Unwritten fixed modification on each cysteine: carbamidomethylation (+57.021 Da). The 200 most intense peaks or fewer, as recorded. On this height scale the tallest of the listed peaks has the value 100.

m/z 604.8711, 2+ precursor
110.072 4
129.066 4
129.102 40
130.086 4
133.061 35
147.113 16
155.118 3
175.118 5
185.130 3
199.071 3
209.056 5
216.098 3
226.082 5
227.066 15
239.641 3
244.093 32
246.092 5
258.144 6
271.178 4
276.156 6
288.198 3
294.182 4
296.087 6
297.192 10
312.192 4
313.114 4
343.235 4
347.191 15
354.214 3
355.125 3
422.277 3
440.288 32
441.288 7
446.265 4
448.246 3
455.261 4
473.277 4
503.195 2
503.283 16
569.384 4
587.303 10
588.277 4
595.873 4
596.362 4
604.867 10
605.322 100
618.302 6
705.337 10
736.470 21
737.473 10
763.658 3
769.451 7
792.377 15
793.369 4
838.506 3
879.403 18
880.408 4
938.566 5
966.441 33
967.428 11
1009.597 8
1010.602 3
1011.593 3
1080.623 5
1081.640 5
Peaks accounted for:
m/z 147.113: y1 +K
m/z 343.235: y3 +PV
m/z 440.288: y4 +P
m/z 736.470: y7 +PAK
m/z 938.566: y9 +TT
m/z 1009.597: y10 +A
m/z 1080.623: y11 +A
m/z 271.178: b3 +KAA
m/z 473.277: b5 +TT
m/z 769.451: b8 +PAK
m/z 129.102: y1-H2O
m/z 130.086: y1-NH3
m/z 422.277: y4-H2O
m/z 354.214: b4-H2O
m/z 455.261: b5-H2O
m/z 595.873: precursor-H2O++
m/z 596.362: precursor-NH3++
m/z 604.867: precursor++
m/z 294.182: internal-PPV
m/z 297.192: internal-PAK
m/z 441.288: y4 13C
m/z 737.473: y7 13C
m/z 1010.602: y10 13C
Shortlist:
- KAATTPAKPPVK	99%
Elemental formula: C55H97N15O15 | Calculated monoisotopic mass: 1207.7289 Da | Bonds covered: 7 of 11 | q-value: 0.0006 | Order not fixed by the main ion series: P6-K8, P10-V11

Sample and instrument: Digestion was done with trypsin. Acquisition details: instrument Q Exactive, fragmentation HCD.